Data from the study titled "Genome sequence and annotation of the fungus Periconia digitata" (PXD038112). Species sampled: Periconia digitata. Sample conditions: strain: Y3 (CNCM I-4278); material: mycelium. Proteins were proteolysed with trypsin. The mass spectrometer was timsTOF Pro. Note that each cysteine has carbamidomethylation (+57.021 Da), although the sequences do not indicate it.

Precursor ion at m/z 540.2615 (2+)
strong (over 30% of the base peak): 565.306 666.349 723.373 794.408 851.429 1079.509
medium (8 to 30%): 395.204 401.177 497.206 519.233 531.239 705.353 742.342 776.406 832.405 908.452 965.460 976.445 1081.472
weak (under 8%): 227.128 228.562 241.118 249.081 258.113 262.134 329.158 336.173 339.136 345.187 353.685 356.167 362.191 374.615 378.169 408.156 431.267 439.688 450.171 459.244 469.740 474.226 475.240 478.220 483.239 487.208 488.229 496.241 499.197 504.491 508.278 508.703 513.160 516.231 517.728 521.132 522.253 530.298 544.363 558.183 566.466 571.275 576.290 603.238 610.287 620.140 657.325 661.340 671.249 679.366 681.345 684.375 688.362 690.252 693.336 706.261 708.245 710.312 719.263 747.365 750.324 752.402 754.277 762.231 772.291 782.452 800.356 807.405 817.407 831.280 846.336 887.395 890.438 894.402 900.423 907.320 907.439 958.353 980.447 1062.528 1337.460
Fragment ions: y(3) +GYR 395.204, y(4) +L 508.278, y(5) +G 565.306, y(6) +T 666.349, y(7) +G 723.373, y(7)^2 362.191, y(8) +A 794.408, y(9) +G 851.429, y(10) +G 908.452, y(11)^2 +G 483.239, b(11) 742.342, y(8)-H2O 776.406, y(10)-H2O 890.438, b(6)-H2O 339.136, b(8)-H2O 497.206, b(12)-H2O 887.395, p 1079.509
Interpretation: GGGGGAGTGLGYR - very high, 99%
Cleavages seen: 10 of 12 | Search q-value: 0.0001 | Protein match: DASH complex subunit SPC34 (PDIGIT_LOCUS7694, A0A9W4UGU2) | Taxon: Periconia digitata | Order taken from the database: Y12-R13